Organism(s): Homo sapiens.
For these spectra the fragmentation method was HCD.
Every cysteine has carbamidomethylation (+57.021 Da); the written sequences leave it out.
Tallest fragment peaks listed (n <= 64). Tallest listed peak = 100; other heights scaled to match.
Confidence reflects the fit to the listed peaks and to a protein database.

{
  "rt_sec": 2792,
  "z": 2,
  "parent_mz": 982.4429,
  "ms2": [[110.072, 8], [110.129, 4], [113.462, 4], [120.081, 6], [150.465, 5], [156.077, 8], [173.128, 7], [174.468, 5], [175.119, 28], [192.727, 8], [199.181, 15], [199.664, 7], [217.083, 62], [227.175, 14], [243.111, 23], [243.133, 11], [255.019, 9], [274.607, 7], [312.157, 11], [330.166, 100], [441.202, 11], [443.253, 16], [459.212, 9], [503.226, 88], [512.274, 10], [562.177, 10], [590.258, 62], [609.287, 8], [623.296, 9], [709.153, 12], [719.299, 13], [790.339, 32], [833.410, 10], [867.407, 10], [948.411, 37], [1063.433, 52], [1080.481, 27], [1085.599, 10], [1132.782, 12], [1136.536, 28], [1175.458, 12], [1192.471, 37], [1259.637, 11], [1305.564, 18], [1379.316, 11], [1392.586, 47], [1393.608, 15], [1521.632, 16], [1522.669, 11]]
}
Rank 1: SEILESLQ[Deamidated]DGTAESPYSH
Confidence: confident
PTMs: deamidation on Q8; Formula: C83H126N20O35; Theoretical neutral mass: 1962.8694 Da; Cleavages seen: 14 of 17; Organism: Homo sapiens; Measured neutral mass: 1962.871 Da; Stretches of unproven order: S1-E2, G10-T11, P15-Y16
Fragment matches: b3 = 330.166; y4 = 503.226; y5 = 590.258; b2 = 217.083; y10 = 1063.433; y13 = 1392.586; y9 = 948.411; y11 = 1192.471; y7 = 790.339; y2 = 243.111; y12 = 1305.564; b4 = 443.253; y14 = 1521.632; int(IL-CO) = 199.181; int(IL) = 227.175; y6 = 719.299; y11-NH3 = 1175.458; b3-H2O = 312.157; int(EI) = 243.133; int(ESLQ[Deamidated]) = 459.212; immonium H = 110.072; y1 = 156.077